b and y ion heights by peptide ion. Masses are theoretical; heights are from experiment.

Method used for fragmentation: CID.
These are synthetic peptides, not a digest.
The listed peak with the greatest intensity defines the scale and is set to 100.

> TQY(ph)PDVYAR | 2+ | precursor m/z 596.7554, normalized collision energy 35
230.114  23% b2; 246.156  3% y2; 409.219  19% y3; 473.143  56% b3; 482.202  4% y7^2
508.288  13% y4; 546.232  8% y8^2; 570.196  41% b4; 623.315  3% y5; 685.223  7% b5
720.367  100% y6; 784.291  8% b6; 947.355  2% b7; 963.397  81% y7; 1018.392  2% b8

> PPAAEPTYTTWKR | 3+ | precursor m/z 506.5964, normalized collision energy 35
175.119  8% y1; 195.113  2% b2; 295.674  10% y4^2; 303.214  8% y2; 337.187  6% b4
346.198  18% y5^2; 427.730  30% y6^2; 466.230  32% b5; 478.253  6% y7^2; 489.293  42% y3
526.780  46% y8^2; 590.341  40% y4; 591.301  20% y9^2; 626.820  22% y10^2; 662.338  50% y11^2
664.330  34% b7; 691.389  42% y5; 710.865  100% y12^2; 827.393  20% b8; 854.452  16% y6
928.441  4% b9; 955.500  2% y7; 1052.552  12% y8

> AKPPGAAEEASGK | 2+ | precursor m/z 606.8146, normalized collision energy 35
200.139  2% b2; 362.203  1% y4; 507.249  100% y11^2; 916.437  3% y10; 1013.490  15% y11

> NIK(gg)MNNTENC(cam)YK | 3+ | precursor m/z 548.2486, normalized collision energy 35
228.134  12% b2; 407.674  2% y6^2; 415.203  1% b6^2; 464.695  4% y7^2; 465.727  6% b7^2
470.207  7% y3; 521.717  11% y8^2; 530.248  12% b8^2; 584.250  12% y4; 587.269  11% b9^2
601.313  2% b4; 708.306  100% y10^2; 713.292  15% y5; 715.356  12% b5; 748.816  1% b11^2
764.848  5% y11^2; 814.340  4% y6

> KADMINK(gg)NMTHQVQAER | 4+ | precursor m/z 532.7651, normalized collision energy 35
175.119  4% y1; 200.139  1% b2; 252.132  2% y4^2; 280.149  1% b5^2; 301.666  2% y5^2
304.162  2% y2; 315.166  6% b3; 365.696  3% y6^2; 367.182  2% y9^3; 375.199  21% y3
405.196  1% y10^3; 421.206  2% b10^3; 434.225  15% y7^2; 446.207  14% b4; 458.239  12% b7^2
466.892  9% b11^3; 484.749  56% y8^2; 485.909  17% y11^3; 503.257  36% y4; 509.578  7% b12^3
515.261  11% b8^2; 523.923  83% y12^3; 542.601  15% b13^3; 550.269  46% y9^2; 559.291  21% b5
561.618  10% y13^3; 580.781  6% b9^2; 585.287  7% b14^3; 602.326  20% y5; 605.298  17% y14^3
607.291  100% y10^2; 608.966  8% b15^3; 631.305  3% b10^2; 643.640  13% y15^3; 651.980  3% b16^3
667.319  60% y16^3; 673.334  11% b6; 699.834  19% b11^2; 728.360  17% y11^2; 730.384  12% y6
763.864  6% b12^2; 785.381  12% y12^2; 813.398  3% b13^2; 841.923  2% y13^2; 867.443  2% y7
907.443  1% y14^2; 968.491  1% y8

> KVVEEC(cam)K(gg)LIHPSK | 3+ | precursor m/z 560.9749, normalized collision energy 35
228.171  4% b2; 228.644  2% b4^2; 234.145  6% y2; 234.632  10% y4^2; 291.174  1% y5^2
327.239  7% b3; 331.198  70% y3; 347.716  3% y6^2; 456.282  7% b4; 468.257  40% y4
494.250  10% b7^2; 548.800  18% y8^2; 550.792  11% b8^2; 581.341  28% y5; 585.324  15% b5
607.334  7% b9^2; 613.322  14% y9^2; 675.864  56% b10^2; 677.843  20% y10^2; 694.425  28% y6
724.390  6% b11^2; 727.377  100% y11^2; 745.355  9% b6; 767.906  31% b12^2; 776.911  86% y12^2
936.562  4% y7; 987.493  4% b7; 1096.593  1% y8; 1100.577  2% b8; 1213.661  2% b9
1225.636  1% y9

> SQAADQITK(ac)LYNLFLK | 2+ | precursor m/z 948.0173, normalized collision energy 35
287.135  11% b3; 358.172  6% b4; 407.265  20% y3; 473.199  18% b5; 520.349  13% y4
549.793  9% b10^2; 591.350  2% y9^2; 601.258  19% b6; 631.325  3% b11^2; 634.392  32% y5
647.892  4% y10^2; 688.346  3% b12^2; 711.921  2% y11^2; 714.342  13% b7; 744.888  7% b13^2
769.435  24% y12^2; 797.456  51% y6; 804.953  25% y13^2; 815.389  9% b8; 818.422  20% b14^2
840.472  70% y14^2; 874.965  11% b15^2; 904.501  25% y15^2; 910.540  45% y7; 985.495  8% b9
1080.645  27% y8; 1098.579  9% b10; 1181.693  100% y9; 1294.777  68% y10; 1375.685  11% b12
1422.836  24% y11; 1488.769  16% b13; 1537.862  64% y12; 1608.900  4% y13; 1635.838  6% b14
1679.937  16% y14; 1748.922  9% b15

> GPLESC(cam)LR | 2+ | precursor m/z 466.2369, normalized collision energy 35
155.081  16% b2; 175.119  7% y1; 268.166  20% b3; 288.203  6% y2; 389.200  10% y6^2
397.208  28% b4; 437.726  25% y7^2; 448.234  28% y3; 484.240  4% b5; 535.266  100% y4
644.271  1% b6; 664.308  92% y5; 757.355  6% b7; 777.392  37% y6

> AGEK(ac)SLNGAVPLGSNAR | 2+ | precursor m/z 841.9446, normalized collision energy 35
428.214  2% b4; 504.252  6% y5; 628.330  2% b6; 714.389  100% y7; 742.373  3% b7
799.394  1% b8; 806.426  1% y16^2; 813.458  12% y8; 870.432  3% b9; 884.495  2% y9
941.516  10% y10; 969.500  35% b10; 1055.559  8% y11; 1168.643  3% y12; 1179.637  4% b12
1255.675  3% y13

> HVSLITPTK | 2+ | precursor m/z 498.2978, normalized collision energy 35
147.113  1% y1; 237.135  45% b2; 248.160  2% y2; 324.167  2% b3; 345.213  18% y3
437.251  3% b4; 446.261  8% y4; 550.335  6% b5; 559.345  4% y5; 651.382  9% b6
672.429  5% y6; 759.461  100% y7; 849.483  3% b8; 858.529  17% y8

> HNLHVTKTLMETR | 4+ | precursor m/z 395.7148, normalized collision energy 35
175.119  6% y1; 201.112  6% b5^3; 251.630  17% b4^2; 252.109  8% b2; 268.628  6% y4^2
276.167  21% y2; 277.493  4% b7^3; 301.164  10% b5^2; 311.175  4% b8^3; 325.171  8% y5^2
327.180  12% y8^3; 348.870  56% b9^3; 351.688  8% b6^2; 360.202  12% y9^3; 365.193  19% b3
405.209  23% y3; 415.735  100% b7^2; 435.564  6% b11^3; 439.742  8% y7^2; 443.583  4% y11^3
466.259  44% b8^2; 469.247  6% b12^3; 481.598  12% y12^3; 490.266  25% y8^2; 502.252  17% b4
522.801  4% b9^2; 536.250  38% y4; 539.800  25% y9^2; 601.320  4% b5; 649.334  6% y5
702.368  2% b6; 750.381  6% y6

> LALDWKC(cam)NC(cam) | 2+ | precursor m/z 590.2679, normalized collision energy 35
179.048  4% y1; 185.128  7% b2; 298.213  5% b3; 364.211  78% b6^2; 384.152  1% y5^2
413.239  12% b4; 441.665  4% y6^2; 453.122  4% y3; 498.207  74% y7^2; 501.247  2% b8^2
533.726  8% y8^2; 581.217  100% y4; 599.319  6% b5; 727.414  3% b6; 767.296  26% y5
882.323  26% y6; 887.444  4% b7; 995.407  32% y7; 1001.487  7% b8; 1066.444  2% y8

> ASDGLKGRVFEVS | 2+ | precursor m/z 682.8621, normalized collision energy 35
274.103  1% b3; 286.656  3% b6^2; 331.125  4% b4; 334.161  1% y3; 368.703  1% y6^2
393.217  2% b8^2; 442.751  3% b9^2; 444.209  9% b5; 461.261  4% y8^2; 481.229  8% y4
516.285  6% b10^2; 517.803  2% y9^2; 546.314  30% y10^2; 572.304  15% b6; 580.298  4% y5
580.807  63% b11^2; 603.828  12% y11^2; 629.325  30% b7; 630.341  100% b12^2; 647.344  12% y12^2
736.399  2% y6; 785.426  5% b8; 793.420  37% y7; 884.495  7% b9; 921.515  21% y8
1031.563  6% b10; 1034.599  4% y9; 1091.621  2% y10; 1160.606  6% b11

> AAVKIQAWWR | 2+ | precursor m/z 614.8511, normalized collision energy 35
242.150  5% b3; 341.716  1% b7^2; 361.198  12% y2; 370.245  10% b4; 483.329  27% b5
494.280  59% y7^2; 543.814  48% y8^2; 547.278  17% y3; 579.333  7% y9^2; 618.315  2% y4
682.425  7% b7; 746.373  76% y5; 859.457  100% y6; 868.504  7% b8; 987.552  20% y7
1054.583  5% b9; 1086.621  3% y8